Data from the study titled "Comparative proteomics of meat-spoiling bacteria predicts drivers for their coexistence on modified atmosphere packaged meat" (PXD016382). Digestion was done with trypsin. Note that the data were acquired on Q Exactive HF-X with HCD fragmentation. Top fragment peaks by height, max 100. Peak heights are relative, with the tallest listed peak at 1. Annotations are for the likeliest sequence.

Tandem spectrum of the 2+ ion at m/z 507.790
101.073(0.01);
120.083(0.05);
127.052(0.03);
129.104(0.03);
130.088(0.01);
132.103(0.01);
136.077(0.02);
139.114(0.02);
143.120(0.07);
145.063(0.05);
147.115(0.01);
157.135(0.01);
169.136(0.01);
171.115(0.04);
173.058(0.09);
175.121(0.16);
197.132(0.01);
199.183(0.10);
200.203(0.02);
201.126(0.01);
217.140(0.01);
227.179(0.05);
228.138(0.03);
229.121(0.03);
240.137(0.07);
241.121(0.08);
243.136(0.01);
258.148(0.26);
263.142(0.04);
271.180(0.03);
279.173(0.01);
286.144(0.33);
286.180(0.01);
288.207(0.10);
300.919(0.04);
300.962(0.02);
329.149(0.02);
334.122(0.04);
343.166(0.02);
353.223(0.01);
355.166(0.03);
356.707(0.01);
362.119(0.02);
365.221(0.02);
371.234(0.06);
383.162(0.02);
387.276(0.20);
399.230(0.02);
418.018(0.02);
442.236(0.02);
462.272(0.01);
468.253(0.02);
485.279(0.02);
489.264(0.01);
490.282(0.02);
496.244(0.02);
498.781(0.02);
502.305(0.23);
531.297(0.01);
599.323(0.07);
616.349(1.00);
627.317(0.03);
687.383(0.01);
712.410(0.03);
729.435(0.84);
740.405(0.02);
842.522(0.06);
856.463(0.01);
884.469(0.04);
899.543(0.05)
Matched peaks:
175.121,y1 +R
288.207,y2 +L
387.276,y3 +V
502.305,y4 +D
616.349,y5 +N
729.435,y6 +L
365.221,y6++
842.522,y7 +L
899.543,y8 +G
173.058,b2 +N[Deamidated]G
286.144,b3 +L
399.230,b4 +L
271.180,y2-NH3
485.279,y4-NH3
599.323,y5-NH3
712.410,y6-NH3
356.707,y6-NH3++
496.244,b5-NH3
145.063,a2
258.148,a3
371.234,a4
498.781,p-H2O++
143.120,int. GL-CO
171.115,int. GL
199.183,int. LL-CO
227.179,int. LL
228.138,int. LN
329.149,int. NDV
343.166,int. LND
442.236,int. LNDV
Likeliest peptide: N[Deamidated]GLLNDVLR
Reliability: secure
Competing matches: nothing close
PTMs: deamidation on N1
Elemental formula: C43H75N13O15
Monoisotopic mass: 1013.5506 Da
Explained intensity: 82%
Bond coverage: 8 of 8
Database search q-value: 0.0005